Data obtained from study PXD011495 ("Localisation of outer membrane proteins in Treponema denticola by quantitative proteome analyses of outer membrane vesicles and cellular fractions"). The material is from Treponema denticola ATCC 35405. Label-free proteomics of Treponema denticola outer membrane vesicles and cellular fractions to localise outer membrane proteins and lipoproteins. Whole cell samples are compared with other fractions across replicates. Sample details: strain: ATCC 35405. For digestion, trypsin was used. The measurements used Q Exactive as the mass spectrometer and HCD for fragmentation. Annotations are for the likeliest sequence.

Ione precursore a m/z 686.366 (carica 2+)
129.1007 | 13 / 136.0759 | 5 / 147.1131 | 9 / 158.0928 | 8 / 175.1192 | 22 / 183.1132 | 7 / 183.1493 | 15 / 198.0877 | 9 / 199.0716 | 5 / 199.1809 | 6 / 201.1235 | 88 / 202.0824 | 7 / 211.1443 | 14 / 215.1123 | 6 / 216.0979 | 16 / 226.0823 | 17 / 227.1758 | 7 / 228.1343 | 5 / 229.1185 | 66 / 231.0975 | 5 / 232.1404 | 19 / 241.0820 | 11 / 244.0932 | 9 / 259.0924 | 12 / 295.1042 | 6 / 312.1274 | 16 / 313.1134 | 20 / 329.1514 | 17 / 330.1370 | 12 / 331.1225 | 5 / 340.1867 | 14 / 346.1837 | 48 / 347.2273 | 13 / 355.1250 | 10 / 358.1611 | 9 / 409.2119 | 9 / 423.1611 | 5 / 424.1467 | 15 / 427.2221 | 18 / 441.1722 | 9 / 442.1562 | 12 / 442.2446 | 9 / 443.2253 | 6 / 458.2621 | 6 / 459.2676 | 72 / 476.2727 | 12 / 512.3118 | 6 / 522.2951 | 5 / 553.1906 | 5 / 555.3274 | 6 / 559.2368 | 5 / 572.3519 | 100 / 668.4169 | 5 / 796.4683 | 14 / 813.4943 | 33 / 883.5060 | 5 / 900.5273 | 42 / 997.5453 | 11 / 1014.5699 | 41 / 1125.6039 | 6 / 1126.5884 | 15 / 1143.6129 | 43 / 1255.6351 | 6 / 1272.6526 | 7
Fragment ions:
* 572.35 = y5
* 201.12 = a2
* 459.27 = y4
* 229.12 = b2
* 346.18 = y3
* 1143.61 = y10
* 900.53 = y8
* 1014.57 = y9
* 813.49 = y7
* 175.12 = y1
* 313.11 = internal-ENS-18
* 232.14 = y2
* 226.08 = internal-EN-18
* 216.10 = internal-SQ
* 1126.59 = y10-17
* 796.47 = y7-17
* 259.09 = internal-EE
* 241.08 = internal-EE-18
* 997.55 = y9-17
* 358.16 = b3
* 442.24 = y4-17
* 244.09 = internal-EN
* 198.09 = internal-SQ-18
* 158.09 = y1-17
* 227.18 = internal-II
* 1272.65 = y11
* 202.08 = internal-NS
* 1125.60 = y10-18
* 555.33 = y5-17
* 443.23 = internal-NSQI
* 1255.64 = y11-17
* 199.18 = internal-II-28
* 215.11 = y2-17
* 331.12 = internal-ENS
* 883.51 = y8-17
* 228.13 = internal-IN
* 231.10 = internal-EE-28
* 559.24 = b5
Best match: VEENSQIIINGR
Reliability: firm
Formula: C57H98N18O21 | Calculated monoisotopic mass: 1370.7154 Da | Explained intensity: 76% | Source protein: Oligopeptide/dipeptide ABC transporter, ATP-binding protein (TDE_1075, Q73NS7) | Residues: 67-78 | Protein's organism: Treponema denticola | Residues whose order the peaks leave open: Q6-I7